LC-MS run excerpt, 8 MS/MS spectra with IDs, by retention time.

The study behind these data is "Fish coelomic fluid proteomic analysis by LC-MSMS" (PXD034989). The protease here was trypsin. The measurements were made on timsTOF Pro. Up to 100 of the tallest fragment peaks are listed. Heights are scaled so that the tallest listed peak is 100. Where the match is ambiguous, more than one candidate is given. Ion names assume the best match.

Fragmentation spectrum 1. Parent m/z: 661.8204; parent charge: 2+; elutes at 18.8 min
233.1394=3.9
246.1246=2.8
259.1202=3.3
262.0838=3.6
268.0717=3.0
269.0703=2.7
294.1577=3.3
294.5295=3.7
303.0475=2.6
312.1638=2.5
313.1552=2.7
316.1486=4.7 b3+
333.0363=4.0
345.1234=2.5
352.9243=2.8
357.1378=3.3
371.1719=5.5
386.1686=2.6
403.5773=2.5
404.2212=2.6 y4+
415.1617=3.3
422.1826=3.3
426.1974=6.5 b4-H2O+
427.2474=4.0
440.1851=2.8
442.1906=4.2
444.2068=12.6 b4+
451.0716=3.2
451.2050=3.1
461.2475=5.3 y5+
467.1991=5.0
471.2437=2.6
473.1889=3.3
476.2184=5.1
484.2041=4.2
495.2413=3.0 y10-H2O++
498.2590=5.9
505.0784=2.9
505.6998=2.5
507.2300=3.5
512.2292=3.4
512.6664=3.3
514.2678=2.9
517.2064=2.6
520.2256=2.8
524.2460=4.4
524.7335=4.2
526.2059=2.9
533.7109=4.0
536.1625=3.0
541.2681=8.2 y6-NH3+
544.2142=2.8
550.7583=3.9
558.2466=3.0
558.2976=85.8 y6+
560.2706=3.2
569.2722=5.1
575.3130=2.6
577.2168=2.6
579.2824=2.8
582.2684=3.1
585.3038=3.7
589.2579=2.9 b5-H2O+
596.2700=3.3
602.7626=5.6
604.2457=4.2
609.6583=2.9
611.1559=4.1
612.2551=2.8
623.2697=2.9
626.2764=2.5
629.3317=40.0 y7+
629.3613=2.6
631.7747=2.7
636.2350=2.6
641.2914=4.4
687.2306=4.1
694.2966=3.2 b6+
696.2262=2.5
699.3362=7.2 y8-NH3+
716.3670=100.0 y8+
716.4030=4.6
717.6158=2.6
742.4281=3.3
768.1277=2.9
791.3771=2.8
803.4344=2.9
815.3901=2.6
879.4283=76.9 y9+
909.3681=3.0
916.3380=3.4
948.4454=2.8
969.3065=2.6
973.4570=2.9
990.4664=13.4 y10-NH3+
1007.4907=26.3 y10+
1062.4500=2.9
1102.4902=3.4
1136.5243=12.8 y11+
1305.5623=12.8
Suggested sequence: SVEQYSAPGGTAR, very high
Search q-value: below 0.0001; Residues whose order the peaks leave open: S1-V2, G10-R13

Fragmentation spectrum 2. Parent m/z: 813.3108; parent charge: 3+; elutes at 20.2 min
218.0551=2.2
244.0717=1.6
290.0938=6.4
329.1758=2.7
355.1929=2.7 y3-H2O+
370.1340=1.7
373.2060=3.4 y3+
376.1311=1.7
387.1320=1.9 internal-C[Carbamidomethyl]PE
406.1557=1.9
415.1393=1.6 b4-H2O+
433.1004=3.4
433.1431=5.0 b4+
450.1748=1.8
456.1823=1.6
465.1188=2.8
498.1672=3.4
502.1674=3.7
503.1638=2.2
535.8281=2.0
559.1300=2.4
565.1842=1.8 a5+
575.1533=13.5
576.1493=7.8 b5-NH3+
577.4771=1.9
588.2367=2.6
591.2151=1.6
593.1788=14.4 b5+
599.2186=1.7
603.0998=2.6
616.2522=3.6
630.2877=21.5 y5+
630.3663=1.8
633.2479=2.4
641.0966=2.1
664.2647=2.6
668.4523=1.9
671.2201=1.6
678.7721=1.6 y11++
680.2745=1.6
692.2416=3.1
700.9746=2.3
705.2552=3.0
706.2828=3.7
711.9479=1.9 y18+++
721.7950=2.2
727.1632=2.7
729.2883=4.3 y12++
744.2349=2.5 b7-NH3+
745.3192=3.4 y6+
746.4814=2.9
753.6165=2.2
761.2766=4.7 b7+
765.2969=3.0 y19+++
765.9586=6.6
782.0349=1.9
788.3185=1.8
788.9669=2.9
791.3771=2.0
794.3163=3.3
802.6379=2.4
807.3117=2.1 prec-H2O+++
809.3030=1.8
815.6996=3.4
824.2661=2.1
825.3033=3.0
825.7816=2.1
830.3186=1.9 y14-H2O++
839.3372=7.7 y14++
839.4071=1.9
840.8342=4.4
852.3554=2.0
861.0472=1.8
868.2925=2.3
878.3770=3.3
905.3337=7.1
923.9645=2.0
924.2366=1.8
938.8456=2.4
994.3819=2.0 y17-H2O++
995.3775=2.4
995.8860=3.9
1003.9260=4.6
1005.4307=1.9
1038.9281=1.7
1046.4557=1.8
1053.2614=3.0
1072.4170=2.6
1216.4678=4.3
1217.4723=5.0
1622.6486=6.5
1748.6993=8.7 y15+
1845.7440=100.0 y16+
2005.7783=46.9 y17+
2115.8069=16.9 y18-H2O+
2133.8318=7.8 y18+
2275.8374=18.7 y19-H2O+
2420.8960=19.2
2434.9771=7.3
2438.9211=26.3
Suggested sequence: GSC[Carbamidomethyl]QC[Carbamidomethyl]PAGYTGEHC[Carbamidomethyl]QDPC[Carbamidomethyl]PEK, very high
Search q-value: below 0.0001; Residues whose order the peaks leave open: G1-S2, G8-Y9, G11-Q15, P17-C18, P19-K21

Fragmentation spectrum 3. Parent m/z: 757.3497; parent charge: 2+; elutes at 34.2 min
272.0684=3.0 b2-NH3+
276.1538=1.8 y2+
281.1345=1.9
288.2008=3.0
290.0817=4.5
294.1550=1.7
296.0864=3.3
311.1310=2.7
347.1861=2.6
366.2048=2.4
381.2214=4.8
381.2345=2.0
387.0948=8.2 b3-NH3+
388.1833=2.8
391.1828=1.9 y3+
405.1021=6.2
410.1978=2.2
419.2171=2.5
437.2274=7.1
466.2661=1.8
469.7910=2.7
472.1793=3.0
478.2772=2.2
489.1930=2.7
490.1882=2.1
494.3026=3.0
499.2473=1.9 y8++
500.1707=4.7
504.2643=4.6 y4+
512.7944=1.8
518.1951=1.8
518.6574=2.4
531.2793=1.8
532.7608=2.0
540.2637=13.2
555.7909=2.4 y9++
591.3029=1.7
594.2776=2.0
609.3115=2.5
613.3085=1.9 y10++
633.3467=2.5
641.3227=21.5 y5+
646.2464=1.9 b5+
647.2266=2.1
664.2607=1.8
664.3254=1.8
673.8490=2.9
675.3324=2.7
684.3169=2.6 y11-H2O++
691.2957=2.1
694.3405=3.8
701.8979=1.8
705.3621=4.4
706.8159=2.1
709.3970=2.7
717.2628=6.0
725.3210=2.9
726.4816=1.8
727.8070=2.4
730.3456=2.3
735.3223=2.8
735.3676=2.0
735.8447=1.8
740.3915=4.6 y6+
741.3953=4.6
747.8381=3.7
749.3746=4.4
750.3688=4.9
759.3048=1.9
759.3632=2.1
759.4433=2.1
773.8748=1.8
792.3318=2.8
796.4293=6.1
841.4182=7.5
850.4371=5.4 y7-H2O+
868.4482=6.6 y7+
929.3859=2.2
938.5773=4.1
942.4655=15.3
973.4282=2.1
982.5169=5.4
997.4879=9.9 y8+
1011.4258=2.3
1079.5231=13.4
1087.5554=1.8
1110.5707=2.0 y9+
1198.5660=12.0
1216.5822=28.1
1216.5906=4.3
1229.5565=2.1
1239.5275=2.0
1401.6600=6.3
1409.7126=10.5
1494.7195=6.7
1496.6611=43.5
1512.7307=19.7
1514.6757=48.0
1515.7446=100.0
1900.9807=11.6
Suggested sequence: QC[Carbamidomethyl]DLEQVHLDEK, high
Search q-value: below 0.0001; Residues whose order the peaks leave open: Q1-C2, E11-K12

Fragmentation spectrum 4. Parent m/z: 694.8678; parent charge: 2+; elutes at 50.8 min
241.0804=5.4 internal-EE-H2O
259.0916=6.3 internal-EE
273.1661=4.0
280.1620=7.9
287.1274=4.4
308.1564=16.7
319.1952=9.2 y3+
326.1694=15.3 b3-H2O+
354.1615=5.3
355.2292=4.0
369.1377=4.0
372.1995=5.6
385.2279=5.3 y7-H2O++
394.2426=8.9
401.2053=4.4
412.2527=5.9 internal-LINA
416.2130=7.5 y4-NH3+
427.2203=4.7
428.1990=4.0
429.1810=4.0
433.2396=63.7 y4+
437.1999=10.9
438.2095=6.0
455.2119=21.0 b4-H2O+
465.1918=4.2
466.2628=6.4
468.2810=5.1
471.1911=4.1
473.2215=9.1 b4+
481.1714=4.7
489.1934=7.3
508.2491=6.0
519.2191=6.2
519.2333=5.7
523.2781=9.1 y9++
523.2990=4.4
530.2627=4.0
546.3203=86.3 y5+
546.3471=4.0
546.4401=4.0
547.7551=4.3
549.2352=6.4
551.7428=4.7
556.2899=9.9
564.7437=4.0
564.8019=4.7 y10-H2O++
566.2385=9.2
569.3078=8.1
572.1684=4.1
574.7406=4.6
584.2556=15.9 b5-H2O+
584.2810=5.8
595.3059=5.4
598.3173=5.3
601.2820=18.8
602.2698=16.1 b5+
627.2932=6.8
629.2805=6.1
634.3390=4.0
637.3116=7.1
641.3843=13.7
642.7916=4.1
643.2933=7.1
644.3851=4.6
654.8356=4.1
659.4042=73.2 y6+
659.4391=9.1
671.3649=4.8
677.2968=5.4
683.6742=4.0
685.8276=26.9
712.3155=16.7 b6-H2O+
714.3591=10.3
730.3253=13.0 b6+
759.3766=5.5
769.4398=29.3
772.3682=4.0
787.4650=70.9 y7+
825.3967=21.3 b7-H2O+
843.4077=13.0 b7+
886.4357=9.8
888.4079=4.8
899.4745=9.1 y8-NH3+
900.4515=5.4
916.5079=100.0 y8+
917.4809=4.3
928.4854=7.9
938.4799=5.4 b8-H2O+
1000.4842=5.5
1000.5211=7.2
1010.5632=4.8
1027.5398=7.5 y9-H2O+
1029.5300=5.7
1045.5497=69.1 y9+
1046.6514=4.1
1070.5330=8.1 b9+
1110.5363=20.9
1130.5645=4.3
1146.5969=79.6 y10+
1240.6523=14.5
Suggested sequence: ELTEEQLINATK, very high
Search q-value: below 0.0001; Residues whose order the peaks leave open: E1-L2, A10-K12

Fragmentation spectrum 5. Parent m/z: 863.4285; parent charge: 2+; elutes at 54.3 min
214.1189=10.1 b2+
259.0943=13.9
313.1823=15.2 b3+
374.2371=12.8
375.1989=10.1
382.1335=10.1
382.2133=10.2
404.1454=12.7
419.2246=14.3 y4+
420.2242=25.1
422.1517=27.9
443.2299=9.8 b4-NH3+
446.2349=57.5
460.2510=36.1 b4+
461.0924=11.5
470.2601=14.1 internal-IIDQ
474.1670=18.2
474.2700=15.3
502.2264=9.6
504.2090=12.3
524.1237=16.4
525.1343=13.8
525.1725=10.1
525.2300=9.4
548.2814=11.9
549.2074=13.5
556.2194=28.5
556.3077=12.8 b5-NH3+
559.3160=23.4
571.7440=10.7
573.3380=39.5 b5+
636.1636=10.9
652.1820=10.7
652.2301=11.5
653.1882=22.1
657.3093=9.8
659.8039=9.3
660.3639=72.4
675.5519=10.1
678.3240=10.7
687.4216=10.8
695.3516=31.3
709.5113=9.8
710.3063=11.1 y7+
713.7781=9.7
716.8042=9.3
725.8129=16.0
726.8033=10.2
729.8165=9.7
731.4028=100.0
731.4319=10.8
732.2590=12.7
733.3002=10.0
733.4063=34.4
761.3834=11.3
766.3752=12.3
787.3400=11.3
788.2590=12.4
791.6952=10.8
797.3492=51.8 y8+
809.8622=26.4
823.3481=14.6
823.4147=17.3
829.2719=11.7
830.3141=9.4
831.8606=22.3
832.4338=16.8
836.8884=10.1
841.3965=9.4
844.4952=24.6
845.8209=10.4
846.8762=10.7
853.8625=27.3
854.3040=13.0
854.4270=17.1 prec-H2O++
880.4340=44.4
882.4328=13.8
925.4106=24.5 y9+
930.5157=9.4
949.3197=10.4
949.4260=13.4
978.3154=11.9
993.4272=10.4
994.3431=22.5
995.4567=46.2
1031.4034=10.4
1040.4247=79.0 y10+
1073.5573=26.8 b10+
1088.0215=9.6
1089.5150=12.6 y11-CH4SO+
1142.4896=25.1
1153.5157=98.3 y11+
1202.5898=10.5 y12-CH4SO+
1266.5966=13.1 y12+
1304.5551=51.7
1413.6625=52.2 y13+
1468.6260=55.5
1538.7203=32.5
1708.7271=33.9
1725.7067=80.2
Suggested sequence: NVVFIIDQSGSM[Oxidation]SGQK, very high
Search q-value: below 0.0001; Residues whose order the peaks leave open: N1-V2, S11-M12, S13-K16
Another precursor seems to contribute: EEYYM[Oxidation]DGGAFQC[Carbamidomethyl]LK, 2+, precursor 863.86. Ions: 259.09 b2+, 420.22 y3+, 422.15 b3+, 548.28 y4+, 695.35 y5+, 823.41 y7+, 880.43 y8+, 995.46 y9+, 1142.49 y10+, 1468.63 y12+

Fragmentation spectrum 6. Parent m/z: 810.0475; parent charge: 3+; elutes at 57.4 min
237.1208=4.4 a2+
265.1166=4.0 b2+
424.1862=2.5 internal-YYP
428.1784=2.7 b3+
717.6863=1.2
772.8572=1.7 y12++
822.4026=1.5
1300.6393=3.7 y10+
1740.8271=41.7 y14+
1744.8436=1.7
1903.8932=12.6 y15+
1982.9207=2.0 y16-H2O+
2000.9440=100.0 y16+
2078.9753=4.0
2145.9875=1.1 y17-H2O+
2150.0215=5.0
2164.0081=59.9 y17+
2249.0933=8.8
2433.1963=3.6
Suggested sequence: TYYPYPVEDEQEC[Carbamidomethyl]LNVRPR, high
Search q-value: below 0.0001; Residues whose order the peaks leave open: T1-Y2, P6-V7, E8-D9, E10-R19

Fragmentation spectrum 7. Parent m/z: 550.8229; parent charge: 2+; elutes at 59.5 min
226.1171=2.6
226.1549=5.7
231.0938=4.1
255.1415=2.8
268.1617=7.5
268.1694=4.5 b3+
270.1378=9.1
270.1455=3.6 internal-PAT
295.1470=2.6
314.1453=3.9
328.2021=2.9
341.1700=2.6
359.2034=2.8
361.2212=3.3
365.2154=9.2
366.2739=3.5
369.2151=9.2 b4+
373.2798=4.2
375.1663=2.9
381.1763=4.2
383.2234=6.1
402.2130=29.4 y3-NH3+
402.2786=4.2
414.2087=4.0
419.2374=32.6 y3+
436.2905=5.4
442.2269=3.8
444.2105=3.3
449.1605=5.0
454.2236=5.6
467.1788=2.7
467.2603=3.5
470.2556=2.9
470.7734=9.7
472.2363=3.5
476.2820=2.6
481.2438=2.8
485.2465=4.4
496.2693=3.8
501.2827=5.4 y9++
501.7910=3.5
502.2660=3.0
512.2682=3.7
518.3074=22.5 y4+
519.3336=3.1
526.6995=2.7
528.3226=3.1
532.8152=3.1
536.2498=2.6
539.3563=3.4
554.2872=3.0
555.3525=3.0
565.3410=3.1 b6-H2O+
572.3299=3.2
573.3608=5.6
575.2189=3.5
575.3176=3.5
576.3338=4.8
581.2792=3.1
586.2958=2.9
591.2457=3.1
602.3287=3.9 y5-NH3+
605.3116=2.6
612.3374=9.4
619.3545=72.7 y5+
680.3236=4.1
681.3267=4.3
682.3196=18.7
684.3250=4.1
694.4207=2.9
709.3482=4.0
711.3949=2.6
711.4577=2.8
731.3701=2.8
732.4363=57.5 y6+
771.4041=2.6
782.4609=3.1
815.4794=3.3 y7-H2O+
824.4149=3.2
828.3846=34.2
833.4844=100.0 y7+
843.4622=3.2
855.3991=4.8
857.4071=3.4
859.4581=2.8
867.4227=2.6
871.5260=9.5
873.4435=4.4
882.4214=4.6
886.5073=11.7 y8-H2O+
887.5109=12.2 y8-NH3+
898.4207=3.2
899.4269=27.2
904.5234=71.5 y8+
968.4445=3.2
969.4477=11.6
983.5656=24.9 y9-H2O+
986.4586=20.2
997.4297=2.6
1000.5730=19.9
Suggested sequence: VPATITVPFR, very high
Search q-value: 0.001; Residues whose order the peaks leave open: P8-R10

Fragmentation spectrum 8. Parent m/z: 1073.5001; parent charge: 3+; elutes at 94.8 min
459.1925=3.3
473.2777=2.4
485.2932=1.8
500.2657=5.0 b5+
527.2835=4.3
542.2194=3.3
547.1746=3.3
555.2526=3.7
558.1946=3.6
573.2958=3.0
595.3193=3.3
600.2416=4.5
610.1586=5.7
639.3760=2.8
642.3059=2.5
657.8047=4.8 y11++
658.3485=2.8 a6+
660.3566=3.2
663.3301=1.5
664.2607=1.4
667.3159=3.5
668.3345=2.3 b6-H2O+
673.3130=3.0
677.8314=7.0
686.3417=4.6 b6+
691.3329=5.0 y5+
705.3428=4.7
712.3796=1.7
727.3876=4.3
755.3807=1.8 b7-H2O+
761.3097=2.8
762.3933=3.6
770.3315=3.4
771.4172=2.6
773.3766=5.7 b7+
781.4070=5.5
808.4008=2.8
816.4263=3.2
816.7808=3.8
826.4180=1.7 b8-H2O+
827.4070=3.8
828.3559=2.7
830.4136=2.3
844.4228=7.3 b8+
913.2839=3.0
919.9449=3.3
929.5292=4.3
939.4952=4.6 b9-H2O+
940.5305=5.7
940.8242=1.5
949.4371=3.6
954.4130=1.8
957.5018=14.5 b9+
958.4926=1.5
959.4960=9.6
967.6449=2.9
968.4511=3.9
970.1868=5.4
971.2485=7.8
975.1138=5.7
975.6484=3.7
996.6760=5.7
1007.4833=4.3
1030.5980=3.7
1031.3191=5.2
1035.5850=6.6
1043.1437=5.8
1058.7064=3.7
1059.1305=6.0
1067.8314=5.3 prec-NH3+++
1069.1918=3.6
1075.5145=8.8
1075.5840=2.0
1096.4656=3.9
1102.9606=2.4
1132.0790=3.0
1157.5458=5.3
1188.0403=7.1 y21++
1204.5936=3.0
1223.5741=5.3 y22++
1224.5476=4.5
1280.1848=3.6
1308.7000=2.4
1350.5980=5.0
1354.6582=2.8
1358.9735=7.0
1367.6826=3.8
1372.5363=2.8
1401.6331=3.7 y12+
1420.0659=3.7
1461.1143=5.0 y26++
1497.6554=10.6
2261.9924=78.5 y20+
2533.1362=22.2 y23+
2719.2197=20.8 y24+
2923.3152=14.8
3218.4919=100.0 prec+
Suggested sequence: LIADSWSAIPDDVDTAFSLNSDGHSYFFK, high
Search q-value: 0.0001; Residues whose order the peaks leave open: L1-A3, D4-S5, P10-F17, L19-H24, S25-K29